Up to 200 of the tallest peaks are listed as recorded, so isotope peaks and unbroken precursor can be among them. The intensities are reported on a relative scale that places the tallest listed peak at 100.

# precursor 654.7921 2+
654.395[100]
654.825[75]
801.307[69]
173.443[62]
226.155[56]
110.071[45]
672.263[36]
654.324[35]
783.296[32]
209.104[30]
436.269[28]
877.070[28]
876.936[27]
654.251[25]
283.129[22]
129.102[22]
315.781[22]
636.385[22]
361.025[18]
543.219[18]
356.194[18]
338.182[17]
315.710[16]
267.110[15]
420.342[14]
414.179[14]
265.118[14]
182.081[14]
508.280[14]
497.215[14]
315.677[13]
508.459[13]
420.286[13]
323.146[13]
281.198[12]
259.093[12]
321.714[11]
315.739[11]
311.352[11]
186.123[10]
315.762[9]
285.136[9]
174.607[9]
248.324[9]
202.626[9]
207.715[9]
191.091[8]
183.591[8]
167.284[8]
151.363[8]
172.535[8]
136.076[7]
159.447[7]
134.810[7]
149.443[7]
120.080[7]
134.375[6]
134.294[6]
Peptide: EEFHEEPKTY
ID confidence: 0.99
Modified residues: none
Theoretical neutral mass: 1307.5670 Da
Error: +2.0 ppm
Backbone bonds with an ion: 6 of 9
Species: Homo sapiens
Residues whose order the peaks leave open: F3-H4, P7-K8
Matched peaks:
  801.307 b6
  110.071 immonium H
  672.263 b5
  783.296 b6-H2O
  283.129 y2
  543.219 b4
  414.179 int. EFH
  265.118 y2-H2O
  182.081 y1
  508.280 y4
  259.093 b2
  136.076 immonium Y
  120.080 immonium F

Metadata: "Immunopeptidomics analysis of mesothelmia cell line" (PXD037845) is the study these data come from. Derived from Homo sapiens. The peptides were analyzed without enzymatic digestion. MS instrument: Orbitrap Fusion.